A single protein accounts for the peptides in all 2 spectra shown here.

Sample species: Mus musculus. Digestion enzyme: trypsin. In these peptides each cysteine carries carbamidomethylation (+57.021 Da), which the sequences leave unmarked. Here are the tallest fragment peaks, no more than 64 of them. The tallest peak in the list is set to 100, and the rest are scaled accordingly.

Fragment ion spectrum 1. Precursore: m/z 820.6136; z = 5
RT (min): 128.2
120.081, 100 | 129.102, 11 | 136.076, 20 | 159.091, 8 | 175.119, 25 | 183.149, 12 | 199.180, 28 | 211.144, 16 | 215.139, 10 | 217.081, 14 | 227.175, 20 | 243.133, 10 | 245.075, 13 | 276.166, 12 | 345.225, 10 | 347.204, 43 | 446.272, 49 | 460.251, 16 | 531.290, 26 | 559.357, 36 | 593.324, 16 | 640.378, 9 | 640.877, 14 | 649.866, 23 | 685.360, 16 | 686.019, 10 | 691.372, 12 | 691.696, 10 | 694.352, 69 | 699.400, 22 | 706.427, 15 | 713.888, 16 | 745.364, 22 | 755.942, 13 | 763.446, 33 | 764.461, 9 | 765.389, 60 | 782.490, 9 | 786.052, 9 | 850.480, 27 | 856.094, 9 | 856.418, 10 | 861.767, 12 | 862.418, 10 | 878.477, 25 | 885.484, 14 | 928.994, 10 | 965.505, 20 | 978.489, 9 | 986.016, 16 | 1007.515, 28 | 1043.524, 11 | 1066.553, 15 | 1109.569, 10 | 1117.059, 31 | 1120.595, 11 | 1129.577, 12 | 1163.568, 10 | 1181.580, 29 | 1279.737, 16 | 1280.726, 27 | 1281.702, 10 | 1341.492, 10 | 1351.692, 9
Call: LPLPLGRDEGHIVLSGDSNTADQNTFAVDTDSGFLVATR (99%)
Peak annotations: 120.08 is F immonium | 175.12 is y1 | 183.15 is a2 | 211.14 is b2 | 217.08 is internal-DT | 276.17 is y2 | 347.20 is y3 | 446.27 is y4 | 559.36 is y5 | 593.32 is b11(2+) | 649.87 is b12(2+) | 699.40 is b13(2+) | 706.43 is y6 | 755.94 is b14(2+) | 763.45 is y7 | 850.48 is y8 | 885.48 is b17(2+) | 928.99 is b18(2+) | 965.51 is y9 | 986.02 is b19(2+) | 1066.55 is y10 | 1129.58 is b22(2+) | 1163.57 is y11-H2O | 1181.58 is y11 | 1281.70 is b12-NH3 | 1351.69 is y13
Probably co-isolated: DEFTNTCAADSEIELAYADVAR, 3+, precursor 821.03. Ions: 245.08 is b2 | 345.23 is y3 | 460.25 is y4 | 531.29 is y5 | 694.35 is y6 | 765.39 is y7 | 878.48 is y8 | 1007.52 is y9 | 1120.60 is y10 | 1341.49 is b12

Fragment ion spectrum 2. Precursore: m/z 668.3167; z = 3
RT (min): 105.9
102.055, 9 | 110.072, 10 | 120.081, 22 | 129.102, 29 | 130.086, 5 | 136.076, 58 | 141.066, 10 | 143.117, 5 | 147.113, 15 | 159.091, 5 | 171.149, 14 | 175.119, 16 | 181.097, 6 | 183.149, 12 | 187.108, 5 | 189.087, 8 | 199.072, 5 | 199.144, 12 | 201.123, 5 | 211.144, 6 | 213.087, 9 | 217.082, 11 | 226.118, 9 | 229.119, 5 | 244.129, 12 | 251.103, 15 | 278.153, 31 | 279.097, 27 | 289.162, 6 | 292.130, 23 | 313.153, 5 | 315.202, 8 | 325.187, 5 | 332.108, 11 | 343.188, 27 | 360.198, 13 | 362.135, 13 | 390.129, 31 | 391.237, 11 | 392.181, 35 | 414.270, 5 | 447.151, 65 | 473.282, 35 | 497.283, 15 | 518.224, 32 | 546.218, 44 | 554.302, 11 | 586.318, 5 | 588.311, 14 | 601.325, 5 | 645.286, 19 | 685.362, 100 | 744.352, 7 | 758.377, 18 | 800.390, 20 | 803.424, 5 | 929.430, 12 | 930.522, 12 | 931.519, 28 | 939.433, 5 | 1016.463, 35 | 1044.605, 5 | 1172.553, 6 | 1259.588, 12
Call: (pyro)-QDYGVVVSGVSEDPDLANR (99%)
Peak annotations: 102.06 is E immonium | 136.08 is Y immonium | 171.15 is internal-VV-CO | 175.12 is y1 | 187.11 is internal-VS | 189.09 is internal-SE-CO | 199.07 is a2 | 199.14 is internal-VV | 201.12 is internal-DL-CO | 213.09 is internal-DP | 217.08 is internal-SE | 226.12 is internal-VSG-H2O | 229.12 is internal-DL | 244.13 is internal-VSG | 251.10 is internal-DY-CO | 279.10 is internal-DY | 289.16 is y2 | 332.11 is internal-SED | 343.19 is y6(2+) | 360.20 is y3 | 362.14 is a3 | 390.13 is b3 | 392.18 is y7-NH3(2+) | 447.15 is b4 | 473.28 is y4 | 518.22 is a5 | 546.22 is b5 | 588.31 is y5 | 645.29 is b6 | 685.36 is y6 | 744.35 is b7 | 800.39 is y7 | 929.43 is y8 | 1016.46 is y9 | 1172.55 is y11 | 1259.59 is y12

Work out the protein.
Cadherin-16 (Cdh16, O88338).

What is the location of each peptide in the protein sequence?
LPLPLGRDEGHIVLSGDSNTADQNTFAVDTDSGFLVATR (46-84), QDYGVVVSGVSEDPDLANR (682-700).

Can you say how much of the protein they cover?
Sequence coverage: 58/830 residues, 7%.